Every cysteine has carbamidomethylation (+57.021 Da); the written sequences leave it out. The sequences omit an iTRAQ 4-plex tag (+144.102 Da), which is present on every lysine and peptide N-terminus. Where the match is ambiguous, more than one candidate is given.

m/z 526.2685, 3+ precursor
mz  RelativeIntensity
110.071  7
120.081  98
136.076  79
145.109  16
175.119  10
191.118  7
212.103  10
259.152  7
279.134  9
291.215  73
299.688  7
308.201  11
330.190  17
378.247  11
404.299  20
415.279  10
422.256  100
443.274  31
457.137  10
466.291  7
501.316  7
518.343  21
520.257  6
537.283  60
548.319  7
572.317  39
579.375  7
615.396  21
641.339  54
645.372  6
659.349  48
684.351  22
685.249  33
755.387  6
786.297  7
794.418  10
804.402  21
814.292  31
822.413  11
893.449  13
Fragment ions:
y1 +K 291.215
y2 +M 422.256
y3 +N[Deamidated] 537.283
y4 +F 684.351
y5 +A 755.387
b1 +N 259.152
b2 +A 330.190
b3 +L 443.274
b4 +E 572.317
b5 +S 659.349
b6 +Y 822.413
b7 +A 893.449
b5-H2O 641.339
b6-H2O 804.402
a3 415.279
a6 794.418
immonium F 120.081
immonium Y 136.076
intact tag 145.109
Best hit: NALESYAFN[Deamidated]MK
Assignment confidence: secure, 99%
Alternative assignments: none
Chemical formula: C65[13C]6H109N15[15N]2O21S; Mass error: -0.6 ppm; Intensity explained: 74%; Cleavages seen: 10 of 10; Stretches of unproven order: none

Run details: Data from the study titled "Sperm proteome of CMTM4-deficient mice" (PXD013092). Sample organism: Mus musculus. The sample: material: sperm; itraq mix: Cmtm4 knockout and wild type. The digest was prepared with trypsin. Which instrument? Q Exactive.